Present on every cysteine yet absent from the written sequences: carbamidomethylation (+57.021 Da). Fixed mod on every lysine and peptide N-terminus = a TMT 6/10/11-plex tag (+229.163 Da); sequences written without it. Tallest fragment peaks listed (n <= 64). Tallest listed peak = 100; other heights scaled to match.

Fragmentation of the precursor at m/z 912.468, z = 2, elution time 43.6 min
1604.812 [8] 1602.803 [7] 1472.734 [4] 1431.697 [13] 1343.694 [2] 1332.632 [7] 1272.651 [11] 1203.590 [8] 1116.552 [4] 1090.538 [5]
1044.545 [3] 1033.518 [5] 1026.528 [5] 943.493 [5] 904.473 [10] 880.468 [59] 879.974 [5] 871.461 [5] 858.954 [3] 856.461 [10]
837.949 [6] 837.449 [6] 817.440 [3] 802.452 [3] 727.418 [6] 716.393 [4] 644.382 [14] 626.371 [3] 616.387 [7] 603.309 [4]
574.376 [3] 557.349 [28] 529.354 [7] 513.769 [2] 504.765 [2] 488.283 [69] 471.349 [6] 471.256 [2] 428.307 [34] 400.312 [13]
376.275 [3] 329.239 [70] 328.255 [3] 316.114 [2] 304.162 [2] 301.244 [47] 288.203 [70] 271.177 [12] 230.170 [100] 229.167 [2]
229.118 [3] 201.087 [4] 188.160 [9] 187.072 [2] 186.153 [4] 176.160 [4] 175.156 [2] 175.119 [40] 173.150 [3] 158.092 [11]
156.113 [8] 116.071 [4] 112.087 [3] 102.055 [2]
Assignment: VVESM(ox)Q(deam)STLDAEIR [99%]
Modifications: oxidation on M5 and deamidation on Q6; Molecular formula: C73[13C]4H131N18[15N]O29S; Explained intensity: 87%; Stretches of unproven order: A11-E12
Marked peaks: [(102.055, "imm(E)"), (112.087, "imm(R-NH3)"), (158.092, "y1-NH3"), (175.119, "y1"), (187.072, "int DA"), (201.087, "int AE"), (229.118, "int VE"), (230.170, "tag ion"), (271.177, "y2-NH3"), (288.203, "y2"), (301.244, "a1"), (316.114, "int DAE"), (329.239, "b1"), (400.312, "a2"), (428.307, "b2"), (471.256, "y4-NH3"), (488.283, "y4"), (529.354, "a3"), (557.349, "b3"), (603.309, "y5"), (616.387, "a4"), (626.371, "b4-H2O"), (644.382, "b4"), (716.393, "y6"), (727.418, "b5-CH4SO"), (817.440, "y7"), (856.461, "b6-CH4SO"), (880.468, "precursor-CH4SO^2+"), (904.473, "y8"), (943.493, "b7-CH4SO"), (1033.518, "y9"), (1044.545, "b8-CH4SO"), (1090.538, "b8-H2O"), (1116.552, "y10-CH4SO"), (1203.590, "y11-CH4SO"), (1272.651, "b10-CH4SO"), (1332.632, "y12-CH4SO"), (1343.694, "b11-CH4SO"), (1431.697, "y13-CH4SO"), (1472.734, "b12-CH4SO")]

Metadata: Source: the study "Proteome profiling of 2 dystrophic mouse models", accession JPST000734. Source organism: Mus musculus. Sample details: strain: C57BL/6 background; material: tibialis anterior muscle; health: mixed: healthy and Duchenne muscular dystrophy models; time: 16 weeks of age; multiplexed genotypes: wild type, mdx, mdx52 (3 mice each); fraction: IEF fraction 16. Cleavage enzyme: trypsin. The measurements used Q Exactive as the mass spectrometer and HCD for fragmentation.